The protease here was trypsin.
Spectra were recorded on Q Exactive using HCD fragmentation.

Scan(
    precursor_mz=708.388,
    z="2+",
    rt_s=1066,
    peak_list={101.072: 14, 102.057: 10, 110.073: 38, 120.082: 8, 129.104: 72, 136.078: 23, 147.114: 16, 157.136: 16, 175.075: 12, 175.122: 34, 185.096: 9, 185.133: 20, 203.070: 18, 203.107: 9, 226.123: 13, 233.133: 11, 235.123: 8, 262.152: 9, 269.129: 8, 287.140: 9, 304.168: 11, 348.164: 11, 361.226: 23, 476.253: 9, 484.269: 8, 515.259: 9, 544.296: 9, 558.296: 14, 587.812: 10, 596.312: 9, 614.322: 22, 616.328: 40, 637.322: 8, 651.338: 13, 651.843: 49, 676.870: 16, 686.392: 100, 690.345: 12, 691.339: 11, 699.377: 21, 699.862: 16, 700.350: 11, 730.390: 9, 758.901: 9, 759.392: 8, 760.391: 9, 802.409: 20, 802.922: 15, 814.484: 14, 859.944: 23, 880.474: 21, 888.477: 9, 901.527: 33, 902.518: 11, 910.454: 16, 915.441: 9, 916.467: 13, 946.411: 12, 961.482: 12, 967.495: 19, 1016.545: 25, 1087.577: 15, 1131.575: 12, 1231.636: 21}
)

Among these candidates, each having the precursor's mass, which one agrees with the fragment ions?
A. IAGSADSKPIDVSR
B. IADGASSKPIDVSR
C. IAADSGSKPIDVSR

A, peptide IAGSADSKPIDVSR. Looking at matched b and y ions, we get 14 for A, 10 for B and 10 for C.

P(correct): 0.99
Assignments:
- y6, 686.39
- y13^2+, 651.84
- y12^2+, 616.33
- y1, 175.12
- y8, 901.53
- y9, 1016.55
- y3, 361.23
- y12, 1231.64
- prec-18^2+, 699.38
- b2, 185.13
- a2, 157.14
- prec-17^2+, 699.86
- y10, 1087.58
- y7, 814.48
- y11^2+, 587.81
- int. AGSA, 287.14
- y2, 262.15
- b6, 515.26
- b8, 730.39
- y4, 476.25
- y10^2+, 544.30